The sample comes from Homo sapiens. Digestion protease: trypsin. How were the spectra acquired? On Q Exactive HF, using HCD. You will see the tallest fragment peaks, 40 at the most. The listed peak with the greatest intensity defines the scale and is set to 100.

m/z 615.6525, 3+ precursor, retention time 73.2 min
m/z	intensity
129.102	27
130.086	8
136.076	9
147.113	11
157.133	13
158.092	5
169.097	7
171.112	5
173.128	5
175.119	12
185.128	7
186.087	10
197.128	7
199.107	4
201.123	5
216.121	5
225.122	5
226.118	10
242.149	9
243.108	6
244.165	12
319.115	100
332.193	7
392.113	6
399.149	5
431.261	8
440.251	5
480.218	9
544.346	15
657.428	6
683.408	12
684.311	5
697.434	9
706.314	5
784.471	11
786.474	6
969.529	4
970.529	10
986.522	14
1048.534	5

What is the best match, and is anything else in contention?
LQEQNAIDM[Oxidation]EIIVNAK
Certainty: 0.99
Alternative assignments: none in contention

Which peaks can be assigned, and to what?
129.102 = y1-H2O+, 544.346 = y5+, 147.113 = y1+, 242.149 = b2+, 431.261 = y4+, 130.086 = y1-NH3+, 332.193 = y3+, 657.428 = y6+, 786.474 = y7+, 201.123 = y2-NH3+, 1048.534 = y9+, 225.122 = b2-NH3+

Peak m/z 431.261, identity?
That peak, m/z 431.261, is y4+: the last 4 residues (VNAK), charge 1+.

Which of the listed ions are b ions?
b2.

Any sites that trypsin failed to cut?
Zero.

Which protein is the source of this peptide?
UTP--glucose-1-phosphate uridylyltransferase (UGP2, Q16851), residues 342 to 357.